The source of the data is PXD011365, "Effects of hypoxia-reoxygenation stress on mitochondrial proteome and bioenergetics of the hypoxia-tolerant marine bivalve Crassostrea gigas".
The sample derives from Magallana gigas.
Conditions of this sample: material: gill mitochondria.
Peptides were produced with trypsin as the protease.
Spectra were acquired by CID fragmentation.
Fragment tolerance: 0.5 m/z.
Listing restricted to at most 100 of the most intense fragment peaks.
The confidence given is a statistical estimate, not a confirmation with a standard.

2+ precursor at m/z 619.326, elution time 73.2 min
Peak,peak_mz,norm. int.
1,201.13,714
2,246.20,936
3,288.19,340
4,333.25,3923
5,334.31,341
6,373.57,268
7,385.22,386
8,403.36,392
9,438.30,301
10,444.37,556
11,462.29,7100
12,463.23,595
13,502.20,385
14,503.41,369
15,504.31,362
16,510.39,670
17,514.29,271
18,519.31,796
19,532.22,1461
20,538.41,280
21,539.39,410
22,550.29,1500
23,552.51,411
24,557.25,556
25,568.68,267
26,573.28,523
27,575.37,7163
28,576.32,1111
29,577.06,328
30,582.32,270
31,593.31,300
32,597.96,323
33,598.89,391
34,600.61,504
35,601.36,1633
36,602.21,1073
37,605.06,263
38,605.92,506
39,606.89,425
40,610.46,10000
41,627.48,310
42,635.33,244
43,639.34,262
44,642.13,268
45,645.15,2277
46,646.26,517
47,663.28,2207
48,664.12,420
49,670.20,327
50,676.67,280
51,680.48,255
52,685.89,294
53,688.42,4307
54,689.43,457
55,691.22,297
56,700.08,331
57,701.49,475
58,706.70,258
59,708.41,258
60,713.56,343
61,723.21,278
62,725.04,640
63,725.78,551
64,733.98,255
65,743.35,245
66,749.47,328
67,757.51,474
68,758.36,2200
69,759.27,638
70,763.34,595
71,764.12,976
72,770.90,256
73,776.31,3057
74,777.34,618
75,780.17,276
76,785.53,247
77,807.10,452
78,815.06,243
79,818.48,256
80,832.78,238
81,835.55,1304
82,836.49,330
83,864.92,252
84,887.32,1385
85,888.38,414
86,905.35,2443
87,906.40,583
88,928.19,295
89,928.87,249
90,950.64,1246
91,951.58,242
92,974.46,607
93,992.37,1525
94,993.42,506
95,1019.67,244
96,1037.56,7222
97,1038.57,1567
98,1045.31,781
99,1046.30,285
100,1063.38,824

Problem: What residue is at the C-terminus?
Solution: Arginine, written R.

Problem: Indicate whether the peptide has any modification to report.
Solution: No, there is none to report.

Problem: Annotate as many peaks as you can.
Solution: y2 +AR at 246.20, y3 +S at 333.25, y4 +E at 462.29, y5 +L at 575.37, y6 +L at 688.42, y7 +F at 835.55, y8 +D at 950.64, y9 +S at 1037.56, b2 +SL at 201.13, b3 +S at 288.19, b5 +DF at 550.29, b6 +L at 663.28, b7 +L at 776.31, b8 +E at 905.35, y7-NH3 at 818.48, b4-H2O at 385.22, b5-H2O at 532.22, b7-H2O at 758.36, precursor-H2O(2+) at 610.46, y4 iso1 at 463.23, y5 iso1 at 576.32, b6 iso1 at 664.12, y6 iso1 at 689.43, b7-H2O iso1 at 759.27, b7 iso1 at 777.34, y7 iso1 at 836.49, b8 iso1 at 906.40, y8 iso1 at 951.58, y9 iso1 at 1038.57

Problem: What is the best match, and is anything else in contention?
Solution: SLSDFLLESAR - secure

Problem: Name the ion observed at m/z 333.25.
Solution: Ion: y3. m/z: 333.25. Corresponds to the last 3 residues (SAR), charge 1+.

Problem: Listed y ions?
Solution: y2, y3, y4, y5, y6, y7, y8 and y9.

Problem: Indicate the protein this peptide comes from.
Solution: PRA1 family protein (CGI_10011950, K1Q8N8), residues 11 to 21.

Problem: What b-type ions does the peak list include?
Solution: b2, b3, b5, b6, b7 and b8.